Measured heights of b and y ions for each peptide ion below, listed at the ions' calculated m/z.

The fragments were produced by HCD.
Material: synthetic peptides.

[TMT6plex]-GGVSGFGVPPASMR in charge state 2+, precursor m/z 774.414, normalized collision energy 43
175.119 0.55 <y1+>
287.192 0.15 <b1+>
306.159 0.07 <y2+>
344.213 0.43 <b2+>
393.191 0.07 <y3+>
443.282 0.31 <b3+>
530.314 0.20 <b4+>
561.281 0.16 <y5+>
587.335 0.38 <b5+>
658.334 0.68 <y6+>
734.403 0.36 <b6+>
757.403 0.05 <y7+>
791.425 1.00 <b7+>
814.424 0.10 <y8+>
890.493 0.27 <b8+>
961.492 0.07 <y9+>
1018.514 0.12 <y10+>
1105.546 0.14 <y11+>
1261.636 0.06 <y13+>
1373.708 0.07 <b13+>

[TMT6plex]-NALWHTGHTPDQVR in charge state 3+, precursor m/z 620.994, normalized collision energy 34
175.119 0.28 <y1+>
274.187 0.03 <y2+>
344.213 0.07 <b1+>
402.246 0.49 <y3+>
415.250 0.20 <b2+>
426.240 0.27 <b5++>
455.230 0.07 <y8++>
476.764 0.30 <b6++>
505.274 0.13 <b7++>
505.754 0.19 <y9++>
528.334 0.76 <b3+>
573.804 0.23 <b8++>
574.284 0.23 <y10++>
614.326 1.00 <y5+>
624.328 0.15 <b9++>
667.323 0.04 <y11++>
714.414 0.78 <b4+>
715.373 0.56 <y6+>
730.368 0.18 <b11++>
794.397 0.09 <b12++>
843.931 0.08 <b13++>
851.473 0.23 <b5+>
852.432 0.39 <y7+>
909.454 0.54 <y8+>
952.520 0.06 <b6+>
1009.542 0.09 <b7+>
1010.501 0.41 <y9+>
1147.560 0.07 <y10+>

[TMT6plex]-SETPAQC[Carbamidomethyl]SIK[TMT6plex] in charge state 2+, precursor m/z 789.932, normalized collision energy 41
317.202 0.36 <b1+>
376.276 1.00 <y1+>
446.245 1.00 <b2+>
489.360 0.25 <y2+>
547.292 0.83 <b3+>
576.392 0.37 <y3+>
715.382 0.29 <b5+>
736.422 0.43 <y4+>
843.441 0.26 <b6+>
864.481 0.19 <y5+>
935.518 0.13 <y6+>
1003.472 0.15 <b7+>
1032.571 0.69 <y7+>
1090.504 0.22 <b8+>
1133.619 0.12 <y8+>
1203.588 0.05 <b9+>
1262.661 0.07 <y9+>

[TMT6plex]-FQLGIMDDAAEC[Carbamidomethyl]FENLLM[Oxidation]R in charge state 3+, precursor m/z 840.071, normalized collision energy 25
175.119 0.24 <y1+>
322.154 0.16 <y2+>
435.238 0.32 <y3+>
505.297 0.12 <b2+>
548.323 0.19 <y4+>
549.757 0.18 <y8++>
618.381 0.20 <b3+>
662.365 0.28 <y5+>
675.403 0.24 <b4+>
788.487 1.00 <b5+>
791.408 0.47 <y6+>
919.527 0.26 <b6+>
938.476 0.39 <y7+>
1034.554 0.15 <b7+>
1149.581 0.13 <b8+>
1220.618 0.22 <b9+>
1227.550 0.35 <y9+>
1291.655 0.25 <b10+>
1298.587 0.26 <y10+>
1420.698 0.23 <b11+>

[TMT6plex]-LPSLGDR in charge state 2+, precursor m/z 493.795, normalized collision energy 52
175.119 1.00 <y1+>
290.146 0.04 <y2+>
343.254 0.55 <b1+>
347.167 0.07 <y3+>
440.307 0.06 <b2+>
460.251 0.06 <y4+>
527.339 0.24 <b3+>
547.283 0.08 <y5+>
644.336 0.17 <y6+>

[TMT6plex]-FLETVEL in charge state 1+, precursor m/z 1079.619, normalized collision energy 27
377.239 0.29 <b1+>
490.323 0.35 <b2+>
619.365 0.64 <b3+>
720.413 0.66 <b4+>
819.481 1.00 <b5+>
948.524 0.89 <b6+>

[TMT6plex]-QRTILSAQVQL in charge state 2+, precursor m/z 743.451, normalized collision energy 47
132.102 0.43 <y1+>
358.229 0.36 <b1+>
421.276 0.35 <b5++>
464.793 1.00 <b6++>
500.311 0.65 <b7++>
514.330 0.16 <b2+>
564.340 0.81 <b8++>
564.840 0.22 <y10++>
615.378 0.16 <b3+>
728.462 0.19 <b4+>
841.546 0.20 <b5+>
928.578 0.36 <b6+>
999.615 0.62 <b7+>
1127.673 0.32 <b8+>
1128.674 0.25 <y10+>

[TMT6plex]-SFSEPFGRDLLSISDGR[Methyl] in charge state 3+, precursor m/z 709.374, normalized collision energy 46
189.135 0.17 <y1+>
246.156 1.00 <y2+>
317.202 0.18 <b1+>
361.183 0.02 <y3+>
448.215 0.04 <y4+>
464.271 0.13 <b2+>
551.303 0.15 <b3+>
561.299 0.03 <y5+>
626.812 0.03 <b9++>
648.331 0.07 <y6+>
680.345 0.23 <b4+>
683.354 0.02 <b10++>
761.415 0.04 <y7+>
777.398 0.01 <b5+>
783.412 0.01 <b12++>
874.499 0.03 <y8+>
924.466 0.01 <b6+>
981.488 0.01 <b7+>
989.526 0.02 <y9+>

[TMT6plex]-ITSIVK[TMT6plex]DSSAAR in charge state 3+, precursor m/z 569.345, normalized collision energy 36
175.119 0.99 <y1+>
246.156 0.05 <y2+>
317.193 0.05 <y3+>
343.254 0.46 <b1+>
404.225 0.05 <y4+>
444.302 0.12 <b2+>
482.275 0.08 <y7++>
491.257 1.00 <y5+>
531.334 0.19 <b3+>
531.809 0.11 <y8++>
550.876 0.23 <b6++>
588.351 0.06 <y9++>
606.284 0.09 <y6+>
608.389 0.79 <b7++>
631.867 0.13 <y10++>
644.418 0.14 <b4+>
651.905 0.11 <b8++>
682.391 0.48 <y11++>
695.421 0.23 <b9++>
730.940 0.25 <b10++>
743.486 0.05 <b5+>
766.458 0.29 <b11++>
963.542 0.03 <y7+>
1062.610 0.03 <y8+>

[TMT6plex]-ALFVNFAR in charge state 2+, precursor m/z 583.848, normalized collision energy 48
175.119 1.00 <y1+>
246.156 0.15 <y2+>
301.207 0.79 <b1+>
377.206 0.01 <y6++>
393.224 0.12 <y3+>
414.291 0.88 <b2+>
507.267 0.07 <y4+>
561.360 0.83 <b3+>
606.336 0.06 <y5+>
660.428 0.26 <b4+>
753.404 0.06 <y6+>
774.471 0.20 <b5+>
866.488 0.04 <y7+>

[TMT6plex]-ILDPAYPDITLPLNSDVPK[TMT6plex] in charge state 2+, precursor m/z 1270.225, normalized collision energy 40
343.254 0.31 <b1+>
376.276 0.18 <y1+>
456.338 0.17 <b2+>
473.328 0.83 <y2+>
571.365 1.00 <b3+>
668.418 0.06 <b4+>
687.424 0.02 <y4+>
739.455 0.22 <b5+>
774.456 0.04 <y5+>
888.499 0.04 <y6+>
902.518 0.20 <b6+>
1098.636 0.15 <y8+>
1114.598 0.08 <b8+>
1211.720 0.01 <y9+>
1227.682 0.02 <b9+>
1312.767 0.02 <y10+>
1328.730 0.02 <b10+>
1441.814 0.01 <b11+>
1637.931 0.01 <y13+>

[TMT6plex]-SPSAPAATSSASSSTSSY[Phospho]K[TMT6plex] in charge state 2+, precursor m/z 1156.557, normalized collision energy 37
317.202 0.92 <b1+>
376.276 0.34 <y1+>
501.287 0.48 <b3+>
572.324 1.00 <b4+>
619.305 0.16 <y2+>
669.377 0.04 <b5+>
706.337 0.21 <y3+>
740.414 0.26 <b6+>
793.369 0.29 <y4+>
811.451 0.22 <b7+>
870.898 0.08 <y15++>
894.417 0.17 <y5+>
912.499 0.12 <b8+>
981.449 0.20 <y6+>
998.459 0.08 <y18++>
999.531 0.10 <b9+>
1068.481 0.20 <y7+>
1086.563 0.07 <b10+>
1155.513 0.22 <y8+>
1157.600 0.09 <b11+>
1226.550 0.13 <y9+>
1244.632 0.07 <b12+>
1313.582 0.15 <y10+>
1331.664 0.04 <b13+>
1400.614 0.16 <y11+>
1572.699 0.08 <y13+>
1643.736 0.07 <y14+>
1740.789 0.18 <y15+>
1995.911 0.05 <y18+>